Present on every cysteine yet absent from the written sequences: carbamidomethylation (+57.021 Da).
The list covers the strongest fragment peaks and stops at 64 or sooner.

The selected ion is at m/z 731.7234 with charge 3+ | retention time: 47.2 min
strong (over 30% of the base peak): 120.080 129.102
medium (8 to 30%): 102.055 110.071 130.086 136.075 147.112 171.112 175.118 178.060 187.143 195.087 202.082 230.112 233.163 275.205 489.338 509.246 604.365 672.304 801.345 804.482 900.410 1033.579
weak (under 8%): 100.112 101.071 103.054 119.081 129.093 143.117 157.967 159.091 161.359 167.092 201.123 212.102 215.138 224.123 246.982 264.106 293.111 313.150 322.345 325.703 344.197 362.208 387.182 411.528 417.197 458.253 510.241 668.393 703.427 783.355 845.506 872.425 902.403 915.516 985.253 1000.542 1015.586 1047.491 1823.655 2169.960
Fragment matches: immonium Q = 101.071, immonium E = 102.055, immonium H = 110.071, immonium F = 120.080, y1-H2O = 129.102, y1-NH3 = 130.086, immonium Y = 136.075, y1 = 147.112, a2 = 167.092, int LT-CO = 187.143, b2 = 195.087, int TV = 201.123, int SN = 202.082, int TQ-H2O = 212.102, int LT = 215.138, int TQ = 230.112, b3-H2O = 264.106, y2 = 275.205, int YE = 293.111, int FLT-H2O = 344.197, int FLT = 362.208, int TVDT = 417.197, y8-NH3(2+) = 458.253, y4 = 489.338, b5 = 509.246, y5 = 604.365, b6 = 672.304, y6 = 703.427, b7-H2O = 783.355, b7 = 801.345, y7 = 804.482, a8 = 872.425, b8 = 900.410, y8-NH3 = 915.516, y9-H2O = 1015.586, y9 = 1033.579, b9 = 1047.491
Possible peptides:
  GHSNIYEVFLTQTVDTLKK (almost certain, 99%)
Modifications: none | Elemental formula: C99H157N25O31 | Theoretical neutral mass: 2192.1477 Da | Precursor mass error: +0.3 ppm | Order taken from the database: G1-H2, S3-I5, T11-Q12, T16-L17

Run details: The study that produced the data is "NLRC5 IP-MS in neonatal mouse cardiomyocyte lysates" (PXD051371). The sample material stems from Mus musculus. Enzyme used for proteolysis: trypsin. Instrument: Q Exactive HF (fragmentation by HCD).